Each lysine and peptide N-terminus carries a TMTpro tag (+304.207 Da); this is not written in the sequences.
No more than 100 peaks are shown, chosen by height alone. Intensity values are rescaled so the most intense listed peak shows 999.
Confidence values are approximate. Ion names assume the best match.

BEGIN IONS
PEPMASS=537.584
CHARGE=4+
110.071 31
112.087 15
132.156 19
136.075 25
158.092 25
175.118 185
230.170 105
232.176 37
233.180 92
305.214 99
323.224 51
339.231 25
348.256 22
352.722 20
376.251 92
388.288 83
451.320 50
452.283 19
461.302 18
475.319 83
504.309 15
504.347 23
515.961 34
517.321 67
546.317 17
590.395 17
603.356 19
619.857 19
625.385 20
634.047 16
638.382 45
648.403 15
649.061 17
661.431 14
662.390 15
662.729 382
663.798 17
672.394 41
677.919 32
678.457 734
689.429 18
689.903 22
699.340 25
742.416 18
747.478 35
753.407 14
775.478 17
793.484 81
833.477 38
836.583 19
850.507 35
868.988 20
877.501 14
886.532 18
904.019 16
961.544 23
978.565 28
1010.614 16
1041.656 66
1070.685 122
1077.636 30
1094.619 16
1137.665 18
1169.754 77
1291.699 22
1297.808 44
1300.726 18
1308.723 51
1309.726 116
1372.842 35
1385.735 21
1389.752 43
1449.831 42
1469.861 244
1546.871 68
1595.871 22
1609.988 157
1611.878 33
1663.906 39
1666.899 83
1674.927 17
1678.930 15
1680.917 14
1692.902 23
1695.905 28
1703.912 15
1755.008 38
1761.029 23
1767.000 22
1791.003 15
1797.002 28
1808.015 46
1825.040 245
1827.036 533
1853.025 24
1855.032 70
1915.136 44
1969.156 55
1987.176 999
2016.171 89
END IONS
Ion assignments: 175.118 [y1 +R], 678.457 [y3 +AK], 793.484 [y4 +N(+0.98)], 850.507 [y5 +G], 978.565 [y6 +Q], 1077.636 [y7 +V], 886.532 [y10 2+ +VYK], 376.251 [b1 +A], 475.319 [b2 +V], 638.382 [b3 +Y], 1070.685 [b4 +K], 1169.754 [b5 +V], 1297.808 [b6 +Q], 677.919 [b7 2+ +G], 1469.861 [b8 +N(+0.98)], 158.092 [y1-NH3], 590.395 [y2-NH3], 661.431 [y3-NH3], 775.478 [y4-H2O], 833.477 [y5-NH3], 961.544 [y6-NH3], 348.256 [a1], 112.087 [immonium R-NH3], 136.075 [immonium Y], 305.214 [tag ion]
Sequence: AVYKVQGN(+0.98)AKR 99%
PTMs: deamidation on N8; Formula: C78[13C]21H166N20[15N]6O25; Neutral mass: 2146.307 Da

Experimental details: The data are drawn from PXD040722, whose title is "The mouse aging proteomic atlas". The sample analysed here came from Mus musculus. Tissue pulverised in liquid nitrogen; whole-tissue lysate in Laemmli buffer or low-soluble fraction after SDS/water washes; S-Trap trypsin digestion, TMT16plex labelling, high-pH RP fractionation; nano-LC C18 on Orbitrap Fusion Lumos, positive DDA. Sample conditions: strain: C57BL/6J; genotype: wild type; mixed in run: ages 6, 15, 24 and 30 months. The peptides result from digestion with trypsin. Run on Orbitrap Fusion Lumos.